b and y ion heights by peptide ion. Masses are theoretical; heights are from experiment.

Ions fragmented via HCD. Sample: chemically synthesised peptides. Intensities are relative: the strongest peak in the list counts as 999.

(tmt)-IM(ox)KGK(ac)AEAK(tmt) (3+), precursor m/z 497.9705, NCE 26
309.696,110 <b3++> / 324.200,30 <y4++> / 338.207,70 <b4++> / 376.276,360 <y1> / 409.253,250 <y5++> /
423.259,819 <b5++> / 437.763,40 <y6++> / 447.313,729 <y2> / 458.778,609 <b6++> / 523.299,350 <b7++> /
558.818,120 <b8++> / 576.355,839 <y3> / 618.385,70 <b3> / 647.393,999 <y4> / 675.406,30 <b4> /
817.498,40 <y5> / 845.512,20 <b5> / 874.520,50 <y6> / 916.549,10 <b6>

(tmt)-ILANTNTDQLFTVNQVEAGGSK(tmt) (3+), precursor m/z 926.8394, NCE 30
343.254,360 <b1> / 376.276,539 <y1> / 456.338,120 <b2> / 463.308,120 <y2> / 520.329,260 <y3> /
527.375,100 <b3> / 577.351,769 <y4> / 641.418,210 <b4> / 648.388,609 <y5> / 742.466,140 <b5> /
777.430,999 <y6> / 856.509,270 <b6> / 876.499,509 <y7> / 957.557,230 <b7> / 1004.557,160 <y8> /
1072.584,340 <b8> / 1118.600,420 <y9> / 1200.642,500 <b9> / 1217.669,110 <y10> / 1313.726,470 <b10> /
1318.716,130 <y11> / 1460.795,300 <b11> / 1465.785,110 <y12> / 1561.842,130 <b12>

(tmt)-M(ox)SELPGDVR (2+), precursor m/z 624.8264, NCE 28
175.119,50 <y1> / 274.187,999 <y2> / 377.206,20 <b1> / 543.289,20 <y5> / 656.373,30 <y6> /
706.364,70 <b4> / 785.415,20 <y7> / 872.447,20 <y8> / 975.465,230 <b7>

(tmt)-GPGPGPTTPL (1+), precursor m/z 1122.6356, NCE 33
229.155,90 <y2> / 287.192,390 <b1> / 330.202,40 <y3> / 384.244,100 <b2> / 441.266,679 <b3> /
528.303,70 <y5> / 538.319,80 <b4> / 585.324,20 <y6> / 595.340,749 <b5> / 682.377,370 <y7> /
692.393,40 <b6> / 739.398,80 <y8> / 793.441,539 <b7> / 836.451,789 <y9> / 894.488,999 <b8> /
991.541,20 <b9>

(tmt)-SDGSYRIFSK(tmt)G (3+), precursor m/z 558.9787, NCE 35
317.202,50 <b1> / 432.229,509 <b2> / 433.297,170 <y2> / 448.227,390 <b6++> / 468.795,30 <y6++> /
489.251,60 <b3> / 504.769,30 <b7++> / 520.329,430 <y3> / 550.327,50 <y7++> / 576.283,350 <b4> /
578.303,40 <b8++> / 593.843,20 <y8++> / 622.353,999 <y9++> / 667.398,490 <y4> / 679.867,90 <y10++> /
739.346,90 <b5> / 780.482,240 <y5>

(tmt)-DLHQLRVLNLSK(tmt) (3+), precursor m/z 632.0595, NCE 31
345.197,609 <b1> / 362.203,190 <b4++> / 376.276,480 <y1> / 418.745,110 <b5++> / 458.281,300 <b2> /
463.308,470 <y2> / 496.796,470 <b6++> / 546.330,130 <b7++> / 576.392,280 <y3> / 586.390,170 <y8++> /
595.340,180 <b3> / 602.872,170 <b8++> / 650.419,280 <y9++> / 659.893,290 <b9++> / 690.435,440 <y4> /
716.435,170 <b10++> / 718.949,430 <y10++> / 759.951,150 <b11++> / 775.491,999 <y11++> / 803.519,400 <y5> /
902.587,260 <y6>

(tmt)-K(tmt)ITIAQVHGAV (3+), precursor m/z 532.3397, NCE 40
118.086,20 <y1> / 294.218,30 <b1++> / 350.760,20 <b2++> / 383.204,70 <y4> / 401.284,130 <b3++> /
457.826,190 <b4++> / 493.344,430 <b5++> / 557.373,999 <b6++> / 587.428,10 <b1> / 606.908,280 <b7++> /
985.681,30 <b5> / 1113.740,30 <b6>

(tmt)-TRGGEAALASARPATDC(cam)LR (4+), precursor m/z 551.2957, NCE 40
175.119,809 <y1> / 244.163,70 <b2++> / 288.203,60 <y2> / 331.218,50 <b1> / 365.706,280 <b5++> /
401.224,170 <b6++> / 416.703,80 <y7++> / 436.743,599 <b7++> / 448.234,509 <y3> / 457.595,170 <b12+++> /
487.319,60 <b2> / 493.285,679 <b8++> / 494.753,30 <y8++> / 513.625,60 <b14+++> / 528.804,529 <b9++> /
547.307,170 <b15+++> / 572.320,330 <b10++> / 573.788,160 <y10++> / 585.650,829 <b16+++> / 607.838,120 <b11++> /
609.306,559 <y11++> / 638.993,90 <b17+++> / 664.308,170 <y5> / 665.848,290 <y12++> / 701.367,260 <y13++> /
730.405,110 <b5> / 735.345,230 <y6> / 736.886,180 <y14++> / 801.442,110 <b6> / 832.398,999 <y7> /
858.428,120 <y17++> / 872.479,160 <b7> / 877.971,140 <b16++> / 985.563,80 <b8>

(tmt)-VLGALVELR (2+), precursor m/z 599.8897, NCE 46
175.119,899 <y1> / 288.203,919 <y2> / 329.239,509 <b1> / 417.246,50 <y3> / 442.323,200 <b2> /
499.344,430 <b3> / 516.314,50 <y4> / 570.381,999 <b4> / 629.398,40 <y5> / 683.465,629 <b5> /
700.435,30 <y6> / 757.457,150 <y7> / 782.534,150 <b6> / 870.541,180 <y8> / 911.576,60 <b7>